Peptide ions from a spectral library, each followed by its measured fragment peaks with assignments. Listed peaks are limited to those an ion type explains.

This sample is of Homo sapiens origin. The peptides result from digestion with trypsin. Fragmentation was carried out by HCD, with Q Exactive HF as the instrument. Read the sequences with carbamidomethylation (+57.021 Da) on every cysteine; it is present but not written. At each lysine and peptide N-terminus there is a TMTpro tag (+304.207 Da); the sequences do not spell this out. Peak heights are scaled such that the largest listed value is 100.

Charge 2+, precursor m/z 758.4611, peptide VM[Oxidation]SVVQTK
305.215 24 cleaved tag
376.288 36 a1
404.283 37 b1
451.321 33 y1
487.321 6 b2-CH4SO
551.320 7 b2
552.368 23 y2
574.356 7 b3-CH4SO
638.351 6 b3
663.402 6 y3-NH3
673.422 11 b4-CH4SO
680.427 21 y3
709.425 4 a4
726.459 100 p-CH4SO^2
737.420 10 b4
772.491 13 b5-CH4SO
779.496 20 y4
836.490 9 b5
878.565 6 y5
900.550 8 b6-CH4SO
965.603 8 y6
1001.599 4 b7-CH4SO
1048.636 15 y7-CH4SO
Confidence: very strong

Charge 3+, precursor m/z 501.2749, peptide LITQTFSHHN
101.071 16 imm(Q)
110.072 42 imm(H)
120.081 18 imm(F)
197.104 3 internal SH-CO
212.103 4 internal TQ-H2O
225.098 4 internal SH
230.114 5 internal TQ
247.130 2 internal HH-CO
252.110 5 y2-H2O
253.093 4 y2-NH3
270.120 35 y2
275.125 8 internal HH
305.214 12 cleaved tag
344.147 4 internal SHH-H2O
354.156 2 internal FSH-H2O
362.157 4 internal SHH
372.167 3 internal FSH
390.304 19 a1
407.179 8 y3
418.299 100 b1
473.215 3 internal TFSH
494.211 10 y4
503.388 5 a2
531.383 48 b2
614.420 14 b3-H2O
632.431 12 b3
641.281 7 y5
742.328 10 y6
760.491 3 b4
843.531 2 b5-H2O
853.362 4 y7-NH3
Confidence: very strong